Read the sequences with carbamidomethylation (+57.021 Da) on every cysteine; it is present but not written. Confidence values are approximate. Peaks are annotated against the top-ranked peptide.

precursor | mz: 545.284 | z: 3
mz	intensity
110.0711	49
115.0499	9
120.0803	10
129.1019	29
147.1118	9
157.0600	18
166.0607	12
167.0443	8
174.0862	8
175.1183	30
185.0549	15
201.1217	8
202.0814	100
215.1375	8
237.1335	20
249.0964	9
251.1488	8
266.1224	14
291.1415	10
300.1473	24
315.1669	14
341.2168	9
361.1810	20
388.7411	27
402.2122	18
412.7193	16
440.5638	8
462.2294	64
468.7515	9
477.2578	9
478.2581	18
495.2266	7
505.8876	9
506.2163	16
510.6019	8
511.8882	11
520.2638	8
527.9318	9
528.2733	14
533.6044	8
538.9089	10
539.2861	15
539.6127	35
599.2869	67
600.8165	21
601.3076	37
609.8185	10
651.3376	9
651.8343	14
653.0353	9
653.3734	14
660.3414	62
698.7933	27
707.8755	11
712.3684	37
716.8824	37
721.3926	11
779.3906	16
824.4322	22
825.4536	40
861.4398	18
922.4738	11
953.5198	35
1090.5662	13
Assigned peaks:
- 175.1183: y1
- 361.1810: y3
- 462.2294: y4
- 599.2869: y5
- 300.1473: y5²⁺
- 712.3684: y6
- 825.4536: y7
- 953.5198: y8
- 477.2578: y8²⁺
- 1090.5662: y9
- 609.8185: y10²⁺
- 660.3414: y11²⁺
- 440.5638: y11³⁺
- 716.8824: y12²⁺
- 478.2581: y12³⁺
- 202.0814: b2
- 315.1669: b3
- 922.4738: b8
- 291.1415: y5-H2O²⁺
- 468.7515: y8-NH3²⁺
- 600.8165: y10-H2O²⁺
- 601.3076: y10-NH3²⁺
- 651.3376: y11-H2O²⁺
- 651.8343: y11-NH3²⁺
- 707.8755: y12-H2O²⁺
- 185.0549: b2-NH3
- 174.0862: a2
- 539.6127: precursor-NH3³⁺
- 215.1375: internal LT
- 251.1488: internal LH
- 266.1224: internal QH
- 495.2266: internal TQHQ
- 110.0711: immonium H
Peptide matches:
- SNLTQHQLLHTGER, 99%
Modifications: none; Calculated monoisotopic mass: 1632.8332 Da; Explained intensity: 67%; Precursor neutral mass: 1632.830 Da

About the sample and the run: Organism of origin: Homo sapiens. Which fragmentation method? HCD.